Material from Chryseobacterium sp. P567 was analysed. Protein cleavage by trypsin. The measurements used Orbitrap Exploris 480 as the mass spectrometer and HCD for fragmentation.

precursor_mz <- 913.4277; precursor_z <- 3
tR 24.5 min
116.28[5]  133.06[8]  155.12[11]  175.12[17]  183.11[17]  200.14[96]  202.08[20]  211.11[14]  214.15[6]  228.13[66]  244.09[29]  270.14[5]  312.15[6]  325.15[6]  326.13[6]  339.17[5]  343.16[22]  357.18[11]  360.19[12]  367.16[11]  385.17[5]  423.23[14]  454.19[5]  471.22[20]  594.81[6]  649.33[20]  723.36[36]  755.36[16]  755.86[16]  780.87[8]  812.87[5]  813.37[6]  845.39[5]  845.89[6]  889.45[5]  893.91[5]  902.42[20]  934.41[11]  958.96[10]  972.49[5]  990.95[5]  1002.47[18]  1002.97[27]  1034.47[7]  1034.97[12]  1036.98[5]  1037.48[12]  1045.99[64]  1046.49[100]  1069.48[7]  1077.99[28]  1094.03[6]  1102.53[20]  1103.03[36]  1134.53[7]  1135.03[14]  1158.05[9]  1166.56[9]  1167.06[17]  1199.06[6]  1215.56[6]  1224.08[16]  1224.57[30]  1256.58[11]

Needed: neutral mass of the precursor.
The neutral mass is 2737.261 Da, from (m/z − 1.00728) × 3.

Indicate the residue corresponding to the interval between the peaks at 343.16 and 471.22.
Difference 128.06, in line with glutamine (Q) (residue mass 128.06).

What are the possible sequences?
NLDQISSINEDQEQAM(ox)TRPETFR, probability 99%

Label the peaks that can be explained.
175.12 [y1] | 200.14 [a2] | 211.11 [b2-NH3] | 228.13 [b2] | 325.15 [b3-H2O] | 326.13 [b3-NH3] | 343.16 [b3] | 357.18 [int LDQ] | 423.23 [y3] | 454.19 [b4-NH3] | 471.22 [b4] | 649.33 [y5] | 723.36 [y12-CH4SO++] | 755.36 [y12++] | 755.86 [y12++ isotope] | 780.87 [y13-CH4SO++] | 812.87 [y13++] | 813.37 [y13++ isotope] | 889.45 [y7-NH3] | 902.42 [y15-CH4SO++] | 934.41 [y15++] | 958.96 [y16-CH4SO++] | 990.95 [y16++] | 1002.47 [y17-CH4SO++] | 1002.97 [y17-CH4SO++ isotope] | 1034.47 [y17++] | 1034.97 [y17++ isotope] | 1045.99 [y18-CH4SO++] | 1046.49 [y18-CH4SO++ isotope] | 1069.48 [y18-NH3++] | 1077.99 [y18++] | 1102.53 [y19-CH4SO++] | 1103.03 [y19-CH4SO++ isotope] | 1134.53 [y19++] | 1135.03 [y19++ isotope]